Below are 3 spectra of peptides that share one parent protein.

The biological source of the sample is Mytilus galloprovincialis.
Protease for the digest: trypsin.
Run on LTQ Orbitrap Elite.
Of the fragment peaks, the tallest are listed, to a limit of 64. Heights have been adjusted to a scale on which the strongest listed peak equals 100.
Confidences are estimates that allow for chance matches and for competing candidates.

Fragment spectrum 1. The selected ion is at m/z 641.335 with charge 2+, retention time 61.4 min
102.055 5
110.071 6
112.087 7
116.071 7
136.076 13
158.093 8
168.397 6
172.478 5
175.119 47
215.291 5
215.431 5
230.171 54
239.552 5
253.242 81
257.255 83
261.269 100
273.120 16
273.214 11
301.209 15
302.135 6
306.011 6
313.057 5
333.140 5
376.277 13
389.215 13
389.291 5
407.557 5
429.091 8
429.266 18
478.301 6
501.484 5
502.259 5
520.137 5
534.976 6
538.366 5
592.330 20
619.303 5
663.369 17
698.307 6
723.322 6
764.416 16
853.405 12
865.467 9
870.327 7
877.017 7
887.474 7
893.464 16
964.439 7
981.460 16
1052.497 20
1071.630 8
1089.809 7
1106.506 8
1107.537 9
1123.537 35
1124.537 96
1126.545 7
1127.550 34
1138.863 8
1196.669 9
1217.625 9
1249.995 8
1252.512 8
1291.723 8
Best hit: (tmt)-AQYATEVDR (0.99)
Fragment matches: imm(E) (102.055) | imm(R-NH3) (112.087) | imm(Y) (136.076) | y(1)-NH3 (158.093) | y(1) (175.119) | whole tag (230.171) | y(2)-NH3 (273.120) | a(1) (273.214) | b(1) (301.209) | ATE internal (302.135) | y(3) (389.215) | b(2) (429.266) | b(3) (592.330) | y(5) (619.303) | b(4) (663.369) | b(5) (764.416) | y(7) (853.405) | a(6) (865.467) | b(6) (893.464) | y(8)-NH3 (964.439) | y(8) (981.460) | b(8) (1107.537)

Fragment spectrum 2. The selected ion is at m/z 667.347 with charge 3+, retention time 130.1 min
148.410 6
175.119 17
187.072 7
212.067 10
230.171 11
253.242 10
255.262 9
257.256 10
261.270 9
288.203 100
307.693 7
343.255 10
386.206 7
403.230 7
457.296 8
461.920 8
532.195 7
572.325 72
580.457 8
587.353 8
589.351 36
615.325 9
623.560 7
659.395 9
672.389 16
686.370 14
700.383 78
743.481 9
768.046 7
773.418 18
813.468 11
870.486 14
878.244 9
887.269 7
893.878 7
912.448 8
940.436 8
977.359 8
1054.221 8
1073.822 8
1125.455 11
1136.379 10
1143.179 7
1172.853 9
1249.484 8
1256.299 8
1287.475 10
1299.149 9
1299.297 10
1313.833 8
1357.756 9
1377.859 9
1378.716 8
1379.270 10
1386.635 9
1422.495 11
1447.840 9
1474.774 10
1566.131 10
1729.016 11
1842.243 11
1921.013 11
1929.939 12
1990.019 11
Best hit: (tmt)-LNDQLGNNEGELAN(deam)LR (0.99)
Fragment matches: y(1) (175.119) | EG internal (187.072) | whole tag (230.171) | y(2) (288.203) | b(1) (343.255) | y(3)-NH3 (386.206) | y(3) (403.230) | b(2) (457.296) | b(3) (572.325) | y(5) (587.353) | a(4) (672.389) | b(4) (700.383) | y(7) (773.418) | b(5) (813.468) | b(6) (870.486)

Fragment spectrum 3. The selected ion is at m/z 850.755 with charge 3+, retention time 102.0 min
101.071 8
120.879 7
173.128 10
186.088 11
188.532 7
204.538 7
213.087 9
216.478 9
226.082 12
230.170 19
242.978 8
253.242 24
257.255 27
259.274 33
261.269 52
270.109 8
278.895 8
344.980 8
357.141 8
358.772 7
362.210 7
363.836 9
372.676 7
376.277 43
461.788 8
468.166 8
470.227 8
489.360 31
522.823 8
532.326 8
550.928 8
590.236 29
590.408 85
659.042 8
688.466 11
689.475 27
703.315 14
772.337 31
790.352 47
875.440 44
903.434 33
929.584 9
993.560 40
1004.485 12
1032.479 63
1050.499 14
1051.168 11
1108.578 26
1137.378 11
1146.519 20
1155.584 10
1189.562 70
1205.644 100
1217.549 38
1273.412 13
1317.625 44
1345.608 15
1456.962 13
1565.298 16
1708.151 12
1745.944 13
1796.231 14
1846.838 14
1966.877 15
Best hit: TC(cam)RGDISIENAQPDGSC(cam)VTLK(tmt) (0.99)
Fragment matches: imm(Q) (101.071) | NA internal (186.088) | PD internal (213.087) | whole tag (230.170) | PDG internal (270.109) | PDGS internal (357.141) | y(1) (376.277) | y(2) (489.360) | b(5) (590.236) | y(3) (590.408) | y(4) (689.475) | b(6) (703.315) | b(7)-H2O (772.337) | b(7) (790.352) | a(8) (875.440) | b(8) (903.434) | y(7) (993.560) | a(9) (1004.485) | b(9) (1032.479) | y(8) (1108.578) | b(10) (1146.519) | a(11) (1189.562) | y(9) (1205.644) | b(11) (1217.549) | a(12) (1317.625) | b(12) (1345.608)

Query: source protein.
Uncharacterized protein (MGAL_10B077567, A0A8B6HIW0).

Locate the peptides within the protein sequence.
LNDQLGNNEGELANLR (187-202), AQYATEVDR (297-305), TCRGDISIENAQPDGSCVTLK (482-502).

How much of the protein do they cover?
Coverage: 46 of 599 residues, 8%.